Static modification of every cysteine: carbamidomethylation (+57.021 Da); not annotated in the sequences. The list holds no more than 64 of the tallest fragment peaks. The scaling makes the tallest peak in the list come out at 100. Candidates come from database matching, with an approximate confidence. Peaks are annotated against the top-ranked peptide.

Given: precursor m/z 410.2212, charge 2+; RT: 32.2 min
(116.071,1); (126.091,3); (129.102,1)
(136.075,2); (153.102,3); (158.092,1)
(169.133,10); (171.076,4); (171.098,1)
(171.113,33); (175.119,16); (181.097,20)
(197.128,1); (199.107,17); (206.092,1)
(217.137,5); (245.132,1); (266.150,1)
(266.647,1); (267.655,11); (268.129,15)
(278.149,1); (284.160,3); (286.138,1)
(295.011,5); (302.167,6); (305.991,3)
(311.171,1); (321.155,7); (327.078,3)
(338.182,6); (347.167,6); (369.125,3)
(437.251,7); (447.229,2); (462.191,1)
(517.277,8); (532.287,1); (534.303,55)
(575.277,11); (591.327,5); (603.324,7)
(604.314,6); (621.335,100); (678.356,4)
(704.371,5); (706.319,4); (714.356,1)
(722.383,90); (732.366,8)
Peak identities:
175.119,y(1)
338.182,y(2)
437.251,y(3)
534.303,y(4)
267.655,y(4)^2
621.335,y(5)
311.171,y(5)^2
722.383,y(6)
199.107,b(2)
286.138,b(3)
158.092,y(1)-17
321.155,y(2)-17
517.277,y(4)-17
603.324,y(5)-18
604.314,y(5)-17
302.167,y(5)-18^2
704.371,y(6)-18
181.097,b(2)-18
268.129,b(3)-18
171.113,a(2)
169.133,int(PV-28)
197.128,int(PV)
266.150,int(SPV-18)
284.160,int(SPV)
136.075,Y immonium
Peptide: PTSPVYR - 0.99
Mods: none; Monoisotopic mass: 818.4287 Da; Precursor mass error: -1.0 ppm; Intensity explained: 84%; Bond coverage: 6 of 6; Order not shown by the fragments: none

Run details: The specimen is from Homo sapiens. For these spectra the fragmentation method was HCD.